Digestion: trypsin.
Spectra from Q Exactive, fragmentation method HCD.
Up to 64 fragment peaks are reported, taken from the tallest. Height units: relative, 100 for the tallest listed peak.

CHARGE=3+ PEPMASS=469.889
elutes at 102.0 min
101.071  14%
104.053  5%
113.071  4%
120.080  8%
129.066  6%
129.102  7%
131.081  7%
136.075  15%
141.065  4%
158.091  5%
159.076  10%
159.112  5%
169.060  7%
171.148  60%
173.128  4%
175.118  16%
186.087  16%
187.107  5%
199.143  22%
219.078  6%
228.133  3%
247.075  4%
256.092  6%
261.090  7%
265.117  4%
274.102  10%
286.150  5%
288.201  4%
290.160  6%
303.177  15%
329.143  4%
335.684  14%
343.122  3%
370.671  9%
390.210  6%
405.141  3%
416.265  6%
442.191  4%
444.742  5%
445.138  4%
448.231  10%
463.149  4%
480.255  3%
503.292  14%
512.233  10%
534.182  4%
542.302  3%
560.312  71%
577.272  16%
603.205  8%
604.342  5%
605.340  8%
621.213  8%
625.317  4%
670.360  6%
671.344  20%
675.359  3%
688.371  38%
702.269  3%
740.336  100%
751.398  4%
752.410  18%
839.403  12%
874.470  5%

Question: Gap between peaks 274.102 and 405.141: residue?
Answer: Difference 131.039, in line with methionine (M) (residue mass 131.040).

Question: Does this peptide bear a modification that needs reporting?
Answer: No, none.

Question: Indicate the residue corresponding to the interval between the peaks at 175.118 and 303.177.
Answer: The interval measures 128.059 and matches glutamine (Q), residue mass 128.059.

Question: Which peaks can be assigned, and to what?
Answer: 175.118 is y1+ +R; 303.177 is y2+ +Q; 503.292 is y4+ +SI; 560.312 is y5+ +G; 688.371 is y6+ +Q; 874.470 is y8+ +SV; 159.076 is b2+ +AS; 274.102 is b3+ +D; 405.141 is b4+ +M; 534.182 is b5+ +E; 621.213 is b6+ +S; 158.091 is y1-NH3+; 286.150 is y2-NH3+; 542.302 is y5-H2O+; 670.360 is y6-H2O+; 671.344 is y6-NH3+; 335.684 is y6-H2O++; 141.065 is b2-H2O+; 256.092 is b3-H2O+; 603.205 is b6-H2O+; 702.269 is b7-H2O+; 131.081 is a2+; 463.149 is int(SDME); 101.071 is imm Q; 104.053 is imm M

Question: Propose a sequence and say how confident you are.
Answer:
1) ASDMESVQGSIQR: 99%

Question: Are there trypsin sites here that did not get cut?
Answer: Count: 0.

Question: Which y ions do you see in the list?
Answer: y1, y2, y4, y5, y6 and y8.

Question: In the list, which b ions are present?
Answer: b2, b3, b4, b5 and b6.

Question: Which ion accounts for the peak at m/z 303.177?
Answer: The peak at m/z 303.177 belongs to y2+, i.e. the last 2 residues (QR), charge 1+.